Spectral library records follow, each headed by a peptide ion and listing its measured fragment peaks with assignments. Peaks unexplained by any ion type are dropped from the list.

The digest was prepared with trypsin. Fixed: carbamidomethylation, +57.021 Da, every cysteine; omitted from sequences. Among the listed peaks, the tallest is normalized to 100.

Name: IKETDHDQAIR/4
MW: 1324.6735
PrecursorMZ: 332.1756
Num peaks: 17
101.071 15 immonium Q
102.055 9 immonium E
110.071 62 immonium H
158.092 14 y1-NH3
175.119 99 y1
253.093 12 internal DH
271.176 12 y2-NH3
288.202 100 y2
359.239 25 y3
370.195 10 y6^2+
420.197 8 b7^2+
470.272 51 y4-NH3
487.298 14 y4
585.298 9 y5-NH3
602.325 18 y5
722.360 8 y6-NH3
1066.489 21 y9-H2O
P(correct): 99%